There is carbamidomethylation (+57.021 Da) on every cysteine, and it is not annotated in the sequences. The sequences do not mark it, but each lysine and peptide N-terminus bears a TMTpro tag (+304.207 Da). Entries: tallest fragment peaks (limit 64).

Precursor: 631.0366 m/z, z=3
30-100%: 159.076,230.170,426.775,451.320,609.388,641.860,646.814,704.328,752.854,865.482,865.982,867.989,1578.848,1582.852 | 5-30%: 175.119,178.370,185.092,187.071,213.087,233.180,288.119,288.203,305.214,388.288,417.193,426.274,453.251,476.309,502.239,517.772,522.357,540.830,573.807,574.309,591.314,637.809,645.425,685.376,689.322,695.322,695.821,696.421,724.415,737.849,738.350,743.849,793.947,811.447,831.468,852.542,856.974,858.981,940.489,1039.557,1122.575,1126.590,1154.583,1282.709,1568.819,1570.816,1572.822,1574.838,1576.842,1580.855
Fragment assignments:
305.214: intact tag
426.775: b2++
451.320: y1
476.309: b3++
522.357: y2
540.830: b4++
609.388: y3
641.860: b6++
685.376: b7++
724.415: y4
811.447: y5
852.542: b2
940.489: y6
1039.557: y7
1154.583: y8
1282.709: b6
Candidates: {"KDVESDSAK": "99%"}
Chemical formula: C63[13C]21H142N14[15N]6O27; Calculated mass: 1890.0880 Da; Mass error: -0.0 ppm; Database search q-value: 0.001; Protein match: Protein disulfide-isomerase (P4hb, P09103); Residues: 164-172; Organism: Mus musculus; Neutral mass: 1890.088 Da; Specificity: one end was not made by the enzyme; Residues the ladder does not order: none

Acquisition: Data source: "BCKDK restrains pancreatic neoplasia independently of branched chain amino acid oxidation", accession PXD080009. Taxonomy: Mus musculus. Experimental condition: material: pancreas tissue; extract: phosphopeptide enrichment (Fe-NTA). Proteins were subjected to digestion with trypsin. Precursors were fragmented using HCD; instrument: Orbitrap Fusion Lumos.